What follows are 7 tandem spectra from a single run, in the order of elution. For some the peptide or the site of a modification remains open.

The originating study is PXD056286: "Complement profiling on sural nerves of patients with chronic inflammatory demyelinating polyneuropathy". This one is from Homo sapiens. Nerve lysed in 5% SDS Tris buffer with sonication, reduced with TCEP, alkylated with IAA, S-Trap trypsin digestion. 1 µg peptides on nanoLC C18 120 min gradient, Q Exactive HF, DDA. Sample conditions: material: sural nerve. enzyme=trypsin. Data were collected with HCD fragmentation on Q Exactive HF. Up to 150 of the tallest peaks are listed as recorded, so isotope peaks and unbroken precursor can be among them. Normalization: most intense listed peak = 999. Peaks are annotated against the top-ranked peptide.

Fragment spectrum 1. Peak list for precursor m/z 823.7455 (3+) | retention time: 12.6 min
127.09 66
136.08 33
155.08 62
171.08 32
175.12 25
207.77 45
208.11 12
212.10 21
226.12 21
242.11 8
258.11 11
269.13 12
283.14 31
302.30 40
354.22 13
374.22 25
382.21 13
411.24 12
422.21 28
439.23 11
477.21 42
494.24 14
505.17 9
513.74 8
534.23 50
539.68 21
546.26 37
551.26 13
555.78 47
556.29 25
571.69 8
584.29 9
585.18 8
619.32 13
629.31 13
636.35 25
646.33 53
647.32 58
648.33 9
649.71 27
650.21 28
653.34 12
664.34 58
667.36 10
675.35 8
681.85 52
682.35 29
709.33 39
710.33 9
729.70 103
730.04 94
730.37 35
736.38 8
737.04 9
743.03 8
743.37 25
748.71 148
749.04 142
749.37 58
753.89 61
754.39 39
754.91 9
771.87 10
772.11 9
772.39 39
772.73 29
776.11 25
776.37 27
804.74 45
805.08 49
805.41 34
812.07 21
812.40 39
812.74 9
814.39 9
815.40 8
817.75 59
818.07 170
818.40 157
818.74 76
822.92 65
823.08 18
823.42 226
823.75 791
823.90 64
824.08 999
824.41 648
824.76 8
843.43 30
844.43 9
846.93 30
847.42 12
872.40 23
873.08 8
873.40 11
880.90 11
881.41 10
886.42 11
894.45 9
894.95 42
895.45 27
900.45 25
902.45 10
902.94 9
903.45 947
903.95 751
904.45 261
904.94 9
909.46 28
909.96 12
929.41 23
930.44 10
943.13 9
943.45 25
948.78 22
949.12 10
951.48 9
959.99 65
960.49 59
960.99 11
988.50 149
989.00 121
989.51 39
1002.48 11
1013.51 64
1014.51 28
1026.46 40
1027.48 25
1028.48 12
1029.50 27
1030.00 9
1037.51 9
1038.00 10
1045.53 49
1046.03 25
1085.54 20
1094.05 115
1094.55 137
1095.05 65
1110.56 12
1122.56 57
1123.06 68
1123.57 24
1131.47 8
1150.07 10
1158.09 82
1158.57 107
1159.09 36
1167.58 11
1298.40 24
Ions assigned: y1 (175.12); y7 (667.36); y16^2+ (753.89); y18^2+ (846.93); y19^2+ (903.45); y20^2+ (959.99); y21^2+ (988.50); y22^2+ (1045.53); y23^2+ (1094.05); y24^2+ (1122.56); y24^3+ (748.71); y25^2+ (1158.09); y25^3+ (772.39); y26^3+ (804.74); b2 (155.08); b3 (226.12); b4 (283.14); b6 (494.24); b7 (551.26); b8 (664.34); y19-H2O^2+ (894.45); y19-NH3^2+ (894.95); y20-NH3^2+ (951.48); y23-NH3^2+ (1085.54); b6-NH3 (477.21); b7-NH3 (534.23); b8-H2O (646.33); b8-NH3 (647.32); a2 (127.09); a8 (636.35); p-H2O^3+ (817.75); p-NH3^3+ (818.07); p^3+ (823.75); internal-P[Oxidation]G (171.08); internal-PN (212.10); internal-GP[Oxidation]A (242.11); internal-AGE (258.11); internal-GPN (269.13); internal-PNGI (382.21); b8-NH3 13C (648.33); y24^3+ 13C (749.04); y24^3+ 13C2 (749.37); y16^2+ 13C (754.39); y25^3+ 13C (772.73); y26^3+ 13C (805.08); y26^3+ 13C2 (805.41); p-NH3^3+ 13C (818.40); p-NH3^3+ 13C2 (818.74); p^3+ 13C (824.08); p^3+ 13C2 (824.41); y19-NH3^2+ 13C (895.45); y19^2+ 13C (903.95); y19^2+ 13C2 (904.45); y19^2+ 13C3 (904.94); y20^2+ 13C (960.49); y20^2+ 13C2 (960.99); y21^2+ 13C (989.00); y21^2+ 13C2 (989.51); y22^2+ 13C (1046.03); y23^2+ 13C (1094.55); y23^2+ 13C2 (1095.05); y24^2+ 13C (1123.06); y24^2+ 13C2 (1123.57)
Proposed peptide: GPAGPNGIP[Oxidation]GEKGP[Oxidation]AGERGAP[Oxidation]GPAGPR
Confidence in the match: 30%
Not ruled out: something unlisted (prob. 70%)

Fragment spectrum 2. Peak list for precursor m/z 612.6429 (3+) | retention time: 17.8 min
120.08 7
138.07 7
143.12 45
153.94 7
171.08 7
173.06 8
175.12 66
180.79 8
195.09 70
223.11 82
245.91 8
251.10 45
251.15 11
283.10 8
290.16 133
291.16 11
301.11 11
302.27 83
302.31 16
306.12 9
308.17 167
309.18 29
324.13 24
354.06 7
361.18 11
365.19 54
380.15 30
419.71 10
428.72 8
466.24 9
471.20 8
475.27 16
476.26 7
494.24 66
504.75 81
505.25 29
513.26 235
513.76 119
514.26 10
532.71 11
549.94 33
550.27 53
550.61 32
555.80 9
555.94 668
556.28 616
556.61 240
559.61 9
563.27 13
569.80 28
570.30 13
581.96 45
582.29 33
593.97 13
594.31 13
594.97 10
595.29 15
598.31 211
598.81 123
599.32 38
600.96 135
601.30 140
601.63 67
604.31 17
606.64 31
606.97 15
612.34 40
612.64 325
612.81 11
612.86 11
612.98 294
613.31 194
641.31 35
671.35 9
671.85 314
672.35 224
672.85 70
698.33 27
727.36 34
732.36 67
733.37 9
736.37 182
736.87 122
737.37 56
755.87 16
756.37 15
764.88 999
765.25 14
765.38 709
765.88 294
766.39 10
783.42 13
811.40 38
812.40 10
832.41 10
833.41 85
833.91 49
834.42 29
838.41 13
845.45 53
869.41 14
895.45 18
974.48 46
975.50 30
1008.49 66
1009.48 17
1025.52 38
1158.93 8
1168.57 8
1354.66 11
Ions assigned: y1 (175.12); y3 (361.18); y6 (671.35); y10 (1025.52); y10^2+ (513.26); y11^2+ (569.80); y12^2+ (598.31); y13^2+ (671.85); y14^2+ (736.37); y15^2+ (764.88); y16^2+ (833.41); y16^3+ (555.94); b3 (308.17); b4 (365.19); b5 (494.24); b6 (641.31); b7 (698.33); b8 (811.40); y8-NH3 (838.41); y8-NH3^2+ (419.71); y9-NH3 (895.45); y10-NH3 (1008.49); y10-NH3^2+ (504.75); y14-H2O^2+ (727.36); y15-H2O^2+ (755.87); b3-H2O (290.16); a2 (143.12); a5 (466.24); a6 (613.31); p-H2O^3+ (606.64); p^3+ (612.64); internal-P[Oxidation]G (171.08); internal-HG (195.09); internal-LH (251.15); internal-HGE-H2O (306.12); internal-HGE (324.13); internal-HGEF (471.20); F immonium (120.08); b3-H2O 13C (291.16); b3 13C (309.18); y10-NH3^2+ 13C (505.25); y10^2+ 13C (513.76); y10^2+ 13C2 (514.26); y16^3+ 13C (556.28); y16^3+ 13C2 (556.61); y11^2+ 13C (570.30); y12^2+ 13C (598.81); y12^2+ 13C2 (599.32); p-H2O^3+ 13C (606.97); p^3+ 13C (612.98); y13^2+ 13C (672.35); y13^2+ 13C2 (672.85); y14^2+ 13C (736.87); y14^2+ 13C2 (737.37); y15-H2O^2+ 13C (756.37); y15^2+ 13C (765.38); y15^2+ 13C2 (765.88); y15^2+ 13C3 (766.39); b8 13C (812.40); y16^2+ 13C (833.91); y16^2+ 13C2 (834.42)
Proposed peptide: GLHGEFGLP[Oxidation]GP[Oxidation]AGPRGER
Confidence in the match: 35%
Not ruled out: GLHGEFGLP[Oxidation]GPAGP[Oxidation]RGER (prob. 35%); something unlisted (prob. 30%)
The doubt is over which residue is modified.

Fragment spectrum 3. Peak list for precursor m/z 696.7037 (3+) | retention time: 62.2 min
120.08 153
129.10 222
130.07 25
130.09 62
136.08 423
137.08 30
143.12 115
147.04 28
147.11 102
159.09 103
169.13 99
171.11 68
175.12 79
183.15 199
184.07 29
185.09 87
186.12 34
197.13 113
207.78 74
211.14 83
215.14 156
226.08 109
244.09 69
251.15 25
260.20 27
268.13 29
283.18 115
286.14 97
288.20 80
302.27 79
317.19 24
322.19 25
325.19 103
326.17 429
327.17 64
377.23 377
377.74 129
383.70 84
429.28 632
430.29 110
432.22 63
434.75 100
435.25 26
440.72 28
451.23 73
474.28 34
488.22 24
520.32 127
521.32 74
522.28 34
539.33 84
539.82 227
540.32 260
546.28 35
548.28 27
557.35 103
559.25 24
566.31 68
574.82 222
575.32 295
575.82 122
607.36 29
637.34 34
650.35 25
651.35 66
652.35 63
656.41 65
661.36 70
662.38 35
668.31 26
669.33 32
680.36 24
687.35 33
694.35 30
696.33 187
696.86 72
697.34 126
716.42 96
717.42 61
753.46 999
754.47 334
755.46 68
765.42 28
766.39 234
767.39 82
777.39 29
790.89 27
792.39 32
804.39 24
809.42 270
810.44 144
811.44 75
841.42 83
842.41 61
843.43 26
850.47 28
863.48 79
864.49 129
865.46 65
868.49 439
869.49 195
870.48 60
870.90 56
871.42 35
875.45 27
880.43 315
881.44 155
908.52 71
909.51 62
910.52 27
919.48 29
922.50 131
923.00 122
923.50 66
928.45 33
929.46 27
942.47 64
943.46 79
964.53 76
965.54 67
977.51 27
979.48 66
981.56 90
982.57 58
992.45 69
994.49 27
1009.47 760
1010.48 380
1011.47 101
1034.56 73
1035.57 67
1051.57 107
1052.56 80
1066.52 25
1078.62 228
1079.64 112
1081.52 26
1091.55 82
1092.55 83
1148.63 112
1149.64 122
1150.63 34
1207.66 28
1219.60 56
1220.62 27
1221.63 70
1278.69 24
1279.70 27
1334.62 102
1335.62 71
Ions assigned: y1 (147.11); y4 (429.28); y5 (557.35); y6 (656.41); y7 (753.46); y7^2+ (377.23); y8 (868.49); y8^2+ (434.75); y10 (1078.62); y10^2+ (539.82); y11 (1207.66); y12 (1278.69); y17^2+ (922.50); b14^2+ (766.39); y1-H2O (129.10); y1-NH3 (130.09); y5-NH3 (540.32); y8-H2O (850.47); y16-NH3^2+ (865.46); b9-H2O (992.45); internal-PGK (283.18); internal-AHL (322.19); internal-PVQ (325.19); internal-PLD (326.17); internal-HLAE (451.23); internal-PFAHL (566.31); internal-PFAHLA (637.34); internal-PLDPVQ (650.35); F immonium (120.08); internal-PLD 13C (327.17); y7^2+ 13C (377.74); y4 13C (430.29); y8^2+ 13C (435.25); y7 13C (754.47); y8 13C (869.49); y17^2+ 13C (923.00); y17^2+ 13C2 (923.50); y10 13C (1079.64); y12 13C (1279.70)
Proposed peptide: [Carbamyl]-SNPFAHLAEPLDPVQPGKK
Confidence in the match: 85%
Not ruled out: something unlisted (prob. 15%)
PTMs: carbamylation on the N-terminus
Elemental formula: C94H146N26O28
Error: +4.4 ppm
Explained intensity: 41%
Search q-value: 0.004
Protein's organism: Homo sapiens

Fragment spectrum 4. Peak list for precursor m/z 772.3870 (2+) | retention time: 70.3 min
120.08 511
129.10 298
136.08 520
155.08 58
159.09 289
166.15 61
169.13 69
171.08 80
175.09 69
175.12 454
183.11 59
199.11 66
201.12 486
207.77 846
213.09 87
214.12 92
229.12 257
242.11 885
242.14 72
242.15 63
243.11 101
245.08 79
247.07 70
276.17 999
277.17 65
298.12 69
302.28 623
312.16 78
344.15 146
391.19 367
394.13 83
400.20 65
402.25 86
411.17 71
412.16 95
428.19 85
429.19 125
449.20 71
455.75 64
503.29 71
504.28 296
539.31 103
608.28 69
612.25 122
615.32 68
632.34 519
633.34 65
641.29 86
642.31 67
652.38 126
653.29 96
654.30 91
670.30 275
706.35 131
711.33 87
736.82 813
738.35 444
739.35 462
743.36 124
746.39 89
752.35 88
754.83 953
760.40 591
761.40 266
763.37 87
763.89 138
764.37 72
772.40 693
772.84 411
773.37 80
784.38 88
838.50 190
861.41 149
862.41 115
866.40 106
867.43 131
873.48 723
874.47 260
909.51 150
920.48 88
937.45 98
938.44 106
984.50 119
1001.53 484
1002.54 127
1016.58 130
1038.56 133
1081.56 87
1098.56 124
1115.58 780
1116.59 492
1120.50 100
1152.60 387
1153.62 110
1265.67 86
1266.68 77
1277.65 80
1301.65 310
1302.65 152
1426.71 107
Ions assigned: y1 (175.12); y2 (276.17); y3 (391.19); y4 (504.28); y5 (632.34); y6 (760.40); y7 (873.48); y8 (1001.53); y9 (1115.58); y10 (1301.65); b2 (243.11); b3 (429.19); b6 (784.38); y5-NH3 (615.32); y6-NH3 (743.36); y8-NH3 (984.50); y9-NH3 (1098.56); y11-H2O^2+ (706.35); b3-H2O (411.17); b3-NH3 (412.16); p-H2O^2+ (763.37); p-NH3^2+ (763.89); W immonium (159.09); y5 13C (633.34); y6 13C (761.40); y7 13C (874.47); y8 13C (1002.54); y9 13C (1116.59); y10 13C (1302.65)
Proposed peptide: [Carbamyl]-AQWNQLQQLDTR
Confidence in the match: 85%
Not ruled out: something unlisted (prob. 15%)
PTMs: carbamylation on the N-terminus
Elemental formula: C65H102N22O22
Error: +3.6 ppm
Explained intensity: 38%
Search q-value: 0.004
Protein's organism: Homo sapiens

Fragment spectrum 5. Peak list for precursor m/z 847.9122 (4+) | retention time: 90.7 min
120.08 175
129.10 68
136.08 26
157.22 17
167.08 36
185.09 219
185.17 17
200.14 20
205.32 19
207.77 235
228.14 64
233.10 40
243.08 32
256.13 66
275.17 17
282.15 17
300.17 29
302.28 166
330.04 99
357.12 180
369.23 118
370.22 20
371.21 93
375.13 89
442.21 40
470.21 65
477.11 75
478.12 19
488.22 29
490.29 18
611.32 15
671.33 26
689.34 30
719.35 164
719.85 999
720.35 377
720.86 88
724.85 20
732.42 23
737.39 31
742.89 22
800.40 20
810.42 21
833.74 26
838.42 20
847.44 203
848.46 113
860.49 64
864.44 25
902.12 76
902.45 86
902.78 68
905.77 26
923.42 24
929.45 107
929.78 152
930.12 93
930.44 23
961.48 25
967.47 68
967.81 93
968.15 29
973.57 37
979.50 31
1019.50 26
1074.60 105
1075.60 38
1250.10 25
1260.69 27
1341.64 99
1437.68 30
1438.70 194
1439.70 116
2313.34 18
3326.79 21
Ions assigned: y2 (275.17); y6 (732.42); y7 (860.49); y8 (973.57); y9 (1074.60); y20^2+ (1250.10); y20^3+ (833.74); y22^3+ (905.77); y23^3+ (929.45); b3 (375.13); b4 (488.22); y1-H2O (129.10); y14-H2O^2+ (864.44); b2-H2O (243.08); b3-H2O (357.12); b4-H2O (470.21); b9-H2O (967.47); a2 (233.10); F immonium (120.08); Y immonium (136.08); y23^3+ 13C (929.78); y23^3+ 13C2 (930.12); y9 13C (1075.60)
Proposed peptide: EMNLIATDPEHVYQFDDFFTLQDTLKQK as its M+2 isotope
Confidence in the match: 85%
Not ruled out: something unlisted (prob. 15%)
PTMs: none
Elemental formula: C153H228N36O49S
Explained intensity: 25%
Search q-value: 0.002
Protein's organism: Homo sapiens

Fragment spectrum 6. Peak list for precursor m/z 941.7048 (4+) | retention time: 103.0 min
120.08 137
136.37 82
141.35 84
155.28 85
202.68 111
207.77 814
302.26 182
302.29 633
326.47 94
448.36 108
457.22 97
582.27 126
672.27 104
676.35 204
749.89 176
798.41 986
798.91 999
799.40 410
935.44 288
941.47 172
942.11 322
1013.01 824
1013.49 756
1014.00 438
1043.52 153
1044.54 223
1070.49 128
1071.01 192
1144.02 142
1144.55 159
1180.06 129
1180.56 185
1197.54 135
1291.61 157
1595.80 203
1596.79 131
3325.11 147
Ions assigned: y14^2+ (749.89); y15 (1595.80); y15^2+ (798.41); y19^2+ (1013.49); y20^2+ (1071.01); y21^2+ (1144.55); y22^2+ (1180.06); b8 (935.44); b11 (1291.61); F immonium (120.08); y15^2+ 13C (798.91); y15^2+ 13C2 (799.40); y22^2+ 13C (1180.56)
Proposed peptide: NPVNYFAEVEQIAFDPSN[Deamidated]MPPGIEASPDKMLQGR as its M+1 isotope
Confidence in the match: 60%
Not ruled out: something unlisted (prob. 40%)

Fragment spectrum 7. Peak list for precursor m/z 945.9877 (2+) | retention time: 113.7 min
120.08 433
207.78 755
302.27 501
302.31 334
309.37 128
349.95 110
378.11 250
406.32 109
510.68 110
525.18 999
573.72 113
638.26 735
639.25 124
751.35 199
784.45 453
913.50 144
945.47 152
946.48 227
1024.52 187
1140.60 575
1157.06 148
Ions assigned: y7 (784.45); y8 (913.50); b3 (378.11); b4 (525.18); b5 (638.26); b6 (751.35); y9-NH3 (1024.52); F immonium (120.08)
Proposed peptide: C[Pyro-carbamidomethyl]YAFLLVQEPAQIVEK
Confidence in the match: 40%
Not ruled out: something unlisted (prob. 60%)